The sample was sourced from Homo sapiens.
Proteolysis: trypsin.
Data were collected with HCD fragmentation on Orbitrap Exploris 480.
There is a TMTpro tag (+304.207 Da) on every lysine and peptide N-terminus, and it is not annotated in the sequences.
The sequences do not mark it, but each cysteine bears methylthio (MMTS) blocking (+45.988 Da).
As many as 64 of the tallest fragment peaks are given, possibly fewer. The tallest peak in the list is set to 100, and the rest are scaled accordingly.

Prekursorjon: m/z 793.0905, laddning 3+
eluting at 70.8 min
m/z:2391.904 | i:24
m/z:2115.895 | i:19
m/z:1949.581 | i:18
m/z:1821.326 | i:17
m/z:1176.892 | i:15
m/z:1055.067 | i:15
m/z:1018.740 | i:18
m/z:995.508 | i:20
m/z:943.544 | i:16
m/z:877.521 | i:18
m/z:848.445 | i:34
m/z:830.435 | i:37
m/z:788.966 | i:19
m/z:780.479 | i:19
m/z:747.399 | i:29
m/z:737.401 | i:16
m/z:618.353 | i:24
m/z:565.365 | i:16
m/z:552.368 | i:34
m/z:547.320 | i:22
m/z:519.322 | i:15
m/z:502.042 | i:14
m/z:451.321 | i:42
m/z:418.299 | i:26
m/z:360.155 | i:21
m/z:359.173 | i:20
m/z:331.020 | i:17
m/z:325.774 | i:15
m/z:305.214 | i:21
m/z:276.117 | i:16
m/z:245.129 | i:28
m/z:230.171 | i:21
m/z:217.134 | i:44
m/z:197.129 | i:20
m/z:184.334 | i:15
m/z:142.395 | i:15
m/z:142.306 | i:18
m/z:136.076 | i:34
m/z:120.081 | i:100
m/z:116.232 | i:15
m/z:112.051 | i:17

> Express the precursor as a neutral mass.
Multiplying (m/z − 1.00728) by 3 gives a neutral mass of 2376.250 Da.

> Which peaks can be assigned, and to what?
y1 = 451.32, y2 = 552.37, y4 = 780.48, b2 = 547.32, b3 = 618.35, b4 = 747.40, b5 = 848.45, b6 = 995.51, b5-H2O = 830.44, a2 = 519.32, internal-PFN = 359.17, internal-PFD = 360.16, Imm-F = 120.08, intact tag = 305.21

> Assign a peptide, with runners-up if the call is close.
NQAETFPFNPFDLTK
Match confidence: 99%

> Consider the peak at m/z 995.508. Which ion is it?
The ion b6 accounts for m/z 995.508: the first 6 residues (NQAETF), charge 1+.

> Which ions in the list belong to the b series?
b2, b3, b4, b5 and b6.

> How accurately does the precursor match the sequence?
A theoretical m/z of 793.0943 puts the error at -4.8 ppm.

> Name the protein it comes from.
Catalase (CAT, P04040), residues 287 to 301.